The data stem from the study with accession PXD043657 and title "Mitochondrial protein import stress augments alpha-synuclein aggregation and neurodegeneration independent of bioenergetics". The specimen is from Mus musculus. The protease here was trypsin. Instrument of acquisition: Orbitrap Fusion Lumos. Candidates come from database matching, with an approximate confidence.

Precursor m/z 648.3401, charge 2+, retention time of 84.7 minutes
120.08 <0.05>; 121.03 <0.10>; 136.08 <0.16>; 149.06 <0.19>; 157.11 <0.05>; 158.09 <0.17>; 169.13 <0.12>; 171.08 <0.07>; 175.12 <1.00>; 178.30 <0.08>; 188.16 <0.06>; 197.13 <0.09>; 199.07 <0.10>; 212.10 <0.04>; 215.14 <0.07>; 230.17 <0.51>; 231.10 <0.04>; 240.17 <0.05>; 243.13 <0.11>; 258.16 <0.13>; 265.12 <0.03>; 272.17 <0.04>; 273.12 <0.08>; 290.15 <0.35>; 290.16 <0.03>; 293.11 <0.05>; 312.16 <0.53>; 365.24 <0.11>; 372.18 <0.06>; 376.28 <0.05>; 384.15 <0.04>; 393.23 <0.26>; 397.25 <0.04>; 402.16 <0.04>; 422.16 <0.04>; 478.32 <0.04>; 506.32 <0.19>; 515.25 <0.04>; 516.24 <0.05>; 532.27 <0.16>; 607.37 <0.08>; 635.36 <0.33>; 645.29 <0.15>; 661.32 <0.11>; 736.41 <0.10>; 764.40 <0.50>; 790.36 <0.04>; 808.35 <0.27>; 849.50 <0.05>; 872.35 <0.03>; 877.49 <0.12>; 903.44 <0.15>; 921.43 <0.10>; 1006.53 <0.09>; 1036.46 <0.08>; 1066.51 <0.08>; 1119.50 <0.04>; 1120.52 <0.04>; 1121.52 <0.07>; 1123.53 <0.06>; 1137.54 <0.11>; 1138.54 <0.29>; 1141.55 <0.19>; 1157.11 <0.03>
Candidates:
- (+229.16)-YLEELEDR	very high
Modifications: a TMT 6/10/11-plex tag on the N-terminus; Formula: C54[13C]4H91N12[15N]O20; Precursor mass error: +3.7 ppm; Share of listed intensity explained: 58%; Cleavages seen: 7 of 7; Precursor neutral mass: 1294.666 Da
Ion assignments:
136.08  imm. Y
157.11  y1-H2O
158.09  y1-NH3
175.12  y1
215.14  int. LE-CO
230.17  tag ion
243.13  int. LE
273.12  y2-NH3
290.15  y2
365.24  a1
372.18  int. LEE
393.23  b1
402.16  y3-NH3
478.32  a2
506.32  b2
515.25  y4-NH3
532.27  y4
607.37  a3
635.36  b3
661.32  y5
736.41  a4
764.40  b4
790.36  y6
849.50  a5
877.49  b5
903.44  y7
1006.53  b6